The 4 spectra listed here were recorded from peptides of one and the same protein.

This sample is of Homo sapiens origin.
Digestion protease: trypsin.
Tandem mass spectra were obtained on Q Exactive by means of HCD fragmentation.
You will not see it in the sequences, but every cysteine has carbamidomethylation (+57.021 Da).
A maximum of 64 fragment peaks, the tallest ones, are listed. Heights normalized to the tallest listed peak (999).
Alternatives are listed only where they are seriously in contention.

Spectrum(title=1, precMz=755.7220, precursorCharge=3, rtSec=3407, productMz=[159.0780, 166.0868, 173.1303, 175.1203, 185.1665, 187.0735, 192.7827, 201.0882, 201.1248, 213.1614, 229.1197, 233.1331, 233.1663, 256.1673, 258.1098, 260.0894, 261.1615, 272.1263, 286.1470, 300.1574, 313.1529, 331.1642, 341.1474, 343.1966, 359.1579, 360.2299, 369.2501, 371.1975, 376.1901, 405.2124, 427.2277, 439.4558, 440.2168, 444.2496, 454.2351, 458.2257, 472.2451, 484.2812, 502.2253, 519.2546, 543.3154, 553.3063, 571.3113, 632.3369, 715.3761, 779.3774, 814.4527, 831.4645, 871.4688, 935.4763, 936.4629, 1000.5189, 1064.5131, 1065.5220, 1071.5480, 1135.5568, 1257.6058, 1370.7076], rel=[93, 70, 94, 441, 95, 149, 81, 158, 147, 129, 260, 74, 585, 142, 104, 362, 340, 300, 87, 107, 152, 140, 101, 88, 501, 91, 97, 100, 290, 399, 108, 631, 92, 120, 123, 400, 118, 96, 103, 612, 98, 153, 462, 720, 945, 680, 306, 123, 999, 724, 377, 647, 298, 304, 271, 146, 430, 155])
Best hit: ISDGVVLFIDAAEGVM(ox)LNTER
How sure: secure, 99%
Ions assigned: y8-CH4SO 871.47, y6-CH4SO 715.38, y8 935.48, y5 632.34, y6 779.38, y9-CH4SO 1000.52, y4 519.25, int(SDGV) 359.16, b6 571.31, y1 175.12, int(LNTE) 458.23, y3 405.21, int(SDG) 260.09, y7-CH4SO 814.45, y9 isotope 1065.52, int(DGV) 272.13, y9 1064.51, int(FID) 376.19, y10-CH4SO 1071.55, y13-CH4SO 1370.71, b6-H2O 553.31, b2 201.12, y10 1135.56, int(GVV) 256.17, b5-H2O 454.24, b8 831.46, a5 444.25, b5 472.25, int(IDA) 300.16, int(DAA) 258.11, y4-NH3 502.23, int(DGVV) 371.20, a6 543.32, int(GVVL) 369.25, a2 173.13, int(VLF) 360.23, y2-H2O 286.15

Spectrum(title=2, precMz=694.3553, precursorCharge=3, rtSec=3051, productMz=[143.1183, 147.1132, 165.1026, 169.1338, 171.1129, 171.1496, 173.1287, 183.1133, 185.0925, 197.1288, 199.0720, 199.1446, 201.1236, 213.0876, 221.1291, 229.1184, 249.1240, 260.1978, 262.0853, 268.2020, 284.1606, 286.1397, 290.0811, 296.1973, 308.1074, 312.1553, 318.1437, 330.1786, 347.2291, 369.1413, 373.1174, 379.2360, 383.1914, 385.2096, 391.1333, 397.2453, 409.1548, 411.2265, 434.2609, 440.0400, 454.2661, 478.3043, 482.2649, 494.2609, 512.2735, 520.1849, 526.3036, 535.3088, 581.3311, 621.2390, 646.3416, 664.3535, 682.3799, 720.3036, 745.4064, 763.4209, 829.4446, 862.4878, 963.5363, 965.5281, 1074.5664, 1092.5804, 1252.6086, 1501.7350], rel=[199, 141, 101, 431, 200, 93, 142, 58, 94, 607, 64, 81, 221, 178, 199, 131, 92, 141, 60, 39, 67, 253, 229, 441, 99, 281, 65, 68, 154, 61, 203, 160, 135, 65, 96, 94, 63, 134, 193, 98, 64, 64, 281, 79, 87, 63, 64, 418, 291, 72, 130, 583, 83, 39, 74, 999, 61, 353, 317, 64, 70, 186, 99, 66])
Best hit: VADPVVTFCETVVETSSLK
How sure: secure, 99%
Ions assigned: y7 763.42, int(PV) 197.13, y6 664.35, int(PVV) 296.20, int(PV-CO) 169.13, y5 535.31, y8 862.49, y9 963.54, b6 581.33, int(DPV) 312.16, b5 482.26, b3 286.14, int(CE) 290.08, int(VT) 201.12, b2 171.11, int(TF-CO) 221.13, a2 143.12, y4 434.26, y10 1092.58, int(DP) 213.09, y3 347.23, int(VT-CO) 173.13, y1 147.11, y2 260.20, b4 383.19, int(DPVV) 411.23, int(VE) 229.12, y6-H2O 646.34, int(FC) 308.11, y11 1252.61, int(PVVT) 397.25, int(DP-CO) 185.09, int(VV-CO) 171.15, int(TF) 249.12, b7 682.38, int(VV) 199.14, y7-H2O 745.41, y10-H2O 1074.57, a5 454.27, int(TFC) 409.15, b8 829.44, int(CE-CO) 262.09, int(VT-H2O) 183.11

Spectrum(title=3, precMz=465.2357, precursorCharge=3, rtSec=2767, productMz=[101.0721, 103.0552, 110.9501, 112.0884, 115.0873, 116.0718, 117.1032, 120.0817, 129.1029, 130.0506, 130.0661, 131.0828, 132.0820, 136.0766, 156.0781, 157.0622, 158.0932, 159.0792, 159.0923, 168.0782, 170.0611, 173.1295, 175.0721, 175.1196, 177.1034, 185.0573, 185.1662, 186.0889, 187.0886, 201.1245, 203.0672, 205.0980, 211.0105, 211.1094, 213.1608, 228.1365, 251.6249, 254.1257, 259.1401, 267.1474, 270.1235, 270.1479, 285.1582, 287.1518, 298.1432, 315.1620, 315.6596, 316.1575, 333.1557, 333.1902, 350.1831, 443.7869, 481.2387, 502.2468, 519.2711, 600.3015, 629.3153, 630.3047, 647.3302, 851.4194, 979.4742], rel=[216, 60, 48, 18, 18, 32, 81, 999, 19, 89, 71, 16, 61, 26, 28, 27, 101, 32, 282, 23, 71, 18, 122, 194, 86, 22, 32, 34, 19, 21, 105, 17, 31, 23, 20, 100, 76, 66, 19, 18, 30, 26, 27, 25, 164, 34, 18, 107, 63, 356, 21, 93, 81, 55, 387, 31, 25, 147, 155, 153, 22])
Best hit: DSIVQGFQWGTR
How sure: secure, 99%
Ions assigned: imm F 120.08, y4 519.27, y3 333.19, imm W 159.09, imm Q 101.07, y1 175.12, b3-H2O 298.14, y5 647.33, y7 851.42, y5-NH3 630.30, a2 175.07, b2 203.07, y1-NH3 158.09, int(VQ) 228.14, int(GF-CO) 177.10, y8-H2O 2+ 481.24, y4-NH3 2+ 251.62, int(QGF) 333.16, y4-NH3 502.25, y5-H2O 2+ 315.16, int(QG) 186.09, int(IV-CO) 185.17, b6 600.30, int(VQG) 285.16, y5-H2O 629.32, b2-H2O 185.06, y8 979.47, int(SI) 201.12, int(IV) 213.16, y2-NH3 259.14, int(SI-CO) 173.13, imm R-NH3 112.09, int(GF) 205.10

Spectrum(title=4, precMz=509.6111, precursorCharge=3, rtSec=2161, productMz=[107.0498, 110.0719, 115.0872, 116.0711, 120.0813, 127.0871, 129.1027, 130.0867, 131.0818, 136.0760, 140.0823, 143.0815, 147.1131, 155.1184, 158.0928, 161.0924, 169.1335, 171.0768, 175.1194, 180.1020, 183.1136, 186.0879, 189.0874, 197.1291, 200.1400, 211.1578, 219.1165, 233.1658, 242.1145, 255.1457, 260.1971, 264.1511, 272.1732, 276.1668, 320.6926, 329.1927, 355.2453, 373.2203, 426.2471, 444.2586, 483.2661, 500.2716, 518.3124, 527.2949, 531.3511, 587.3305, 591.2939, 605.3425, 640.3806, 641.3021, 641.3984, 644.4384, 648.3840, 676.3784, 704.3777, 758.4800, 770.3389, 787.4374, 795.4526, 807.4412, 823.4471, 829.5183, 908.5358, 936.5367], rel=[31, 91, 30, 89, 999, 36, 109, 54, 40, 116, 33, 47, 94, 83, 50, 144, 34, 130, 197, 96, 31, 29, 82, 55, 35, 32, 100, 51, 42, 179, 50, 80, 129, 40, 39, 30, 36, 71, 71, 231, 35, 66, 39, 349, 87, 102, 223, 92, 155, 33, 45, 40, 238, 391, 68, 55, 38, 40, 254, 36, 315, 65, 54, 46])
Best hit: RVVYSAFLM(ox)ATPR
How sure: secure, 99%
Ions assigned: imm F 120.08, b6 676.38, y5-CH4SO 527.29, b7 823.45, a7 795.45, a6 648.38, y4 444.26, y5 591.29, y1 175.12, y2-NH3 255.15, y6-CH4SO 640.38, y2 272.17, imm Y 136.08, b5-H2O 587.33, b5 605.34, y3 373.22, y4-H2O 426.25, y6 704.38, a8 908.54, y1-NH3 158.09, b8 936.54, b4 518.31, b3 355.25

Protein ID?
116 kDa U5 small nuclear ribonucleoprotein component (EFTUD2, Q15029).

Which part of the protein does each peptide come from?
ISDGVVLFIDAAEGVMLNTER (221-241), VADPVVTFCETVVETSSLK (655-673), DSIVQGFQWGTR (764-775), RVVYSAFLMATPR (814-826).

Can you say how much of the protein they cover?
That is 65 of 972 residues, so 7%.